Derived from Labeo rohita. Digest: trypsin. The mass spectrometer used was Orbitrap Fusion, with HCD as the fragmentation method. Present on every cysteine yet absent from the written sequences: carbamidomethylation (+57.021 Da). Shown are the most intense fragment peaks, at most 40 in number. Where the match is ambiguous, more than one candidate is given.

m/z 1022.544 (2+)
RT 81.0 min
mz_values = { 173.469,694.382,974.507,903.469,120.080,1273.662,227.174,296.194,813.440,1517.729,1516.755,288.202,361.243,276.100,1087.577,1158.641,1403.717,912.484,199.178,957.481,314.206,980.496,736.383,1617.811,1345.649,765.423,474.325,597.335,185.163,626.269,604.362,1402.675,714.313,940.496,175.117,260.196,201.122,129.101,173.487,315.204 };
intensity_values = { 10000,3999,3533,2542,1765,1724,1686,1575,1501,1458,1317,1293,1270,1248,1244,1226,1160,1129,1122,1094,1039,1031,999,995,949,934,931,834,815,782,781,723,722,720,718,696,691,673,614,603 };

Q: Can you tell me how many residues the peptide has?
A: Residue count: 19.

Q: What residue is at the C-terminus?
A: Residue: lysine (K).

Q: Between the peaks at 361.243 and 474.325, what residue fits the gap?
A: It works out to 113.082, which fits leucine or isoleucine (L/I) (residue mass 113.084).

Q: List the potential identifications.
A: LLSLTNEDALAGNEELTIK (0.99)

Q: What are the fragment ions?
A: {"y(1)-H2O": 129.101, "a(2)": 199.178, "b(2)": 227.174, "y(2)": 260.196, "b(3)-H2O": 296.194, "b(3)": 314.206, "y(3)": 361.243, "y(4)": 474.325, "y(8)": 903.469, "b(9)": 957.481, "y(9)": 974.507, "y(11)": 1158.641, "y(12)": 1273.662, "y(14)": 1516.755, "y(15)": 1617.811}

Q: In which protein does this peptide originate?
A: Endoplasmin (H4Q32_021802, A0ABQ8MSC1), residues 117 to 135 (not unique: other genes encoding it, 1).